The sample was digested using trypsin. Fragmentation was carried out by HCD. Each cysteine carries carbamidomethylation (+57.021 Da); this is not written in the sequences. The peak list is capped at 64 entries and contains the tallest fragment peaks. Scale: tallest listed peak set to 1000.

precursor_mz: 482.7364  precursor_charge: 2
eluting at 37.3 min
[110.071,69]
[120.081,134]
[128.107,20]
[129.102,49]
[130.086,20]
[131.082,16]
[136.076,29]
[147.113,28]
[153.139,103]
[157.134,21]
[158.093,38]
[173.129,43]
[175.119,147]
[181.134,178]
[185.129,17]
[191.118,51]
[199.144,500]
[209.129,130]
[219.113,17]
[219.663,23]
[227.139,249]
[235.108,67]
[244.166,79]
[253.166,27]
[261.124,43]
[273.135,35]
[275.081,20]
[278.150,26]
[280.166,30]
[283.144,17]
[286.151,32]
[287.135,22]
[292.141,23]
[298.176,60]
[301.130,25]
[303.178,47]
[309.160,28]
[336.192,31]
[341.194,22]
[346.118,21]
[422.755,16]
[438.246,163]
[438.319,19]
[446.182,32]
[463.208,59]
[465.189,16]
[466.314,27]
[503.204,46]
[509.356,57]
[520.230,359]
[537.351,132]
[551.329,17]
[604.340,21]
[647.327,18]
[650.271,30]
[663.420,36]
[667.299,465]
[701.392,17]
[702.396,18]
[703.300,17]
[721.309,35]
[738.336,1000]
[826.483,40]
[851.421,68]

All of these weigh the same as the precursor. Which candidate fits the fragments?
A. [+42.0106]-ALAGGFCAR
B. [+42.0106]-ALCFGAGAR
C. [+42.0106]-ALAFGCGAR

Best fit: C
b and y ions that find a matching peak: 6 for A, 5 for B and 9 for C.

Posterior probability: 0.99
Matched peaks: 120.081 F immonium; 157.134 internal LA-CO; 158.093 y1-NH3; 175.119 y1; 185.129 internal LA; 191.118 internal AF-CO; 199.144 a2; 209.129 b2-H2O; 219.113 internal AF; 227.139 b2; 275.081 internal GCG; 280.166 b3-H2O; 286.151 y3-NH3; 298.176 b3; 303.178 y3; 346.118 internal GCGA; 446.182 y4-NH3; 463.208 y4; 503.204 y5-NH3; 520.230 y5; 650.271 y6-NH3; 667.299 y6; 721.309 y7-NH3; 738.336 y7; 851.421 y8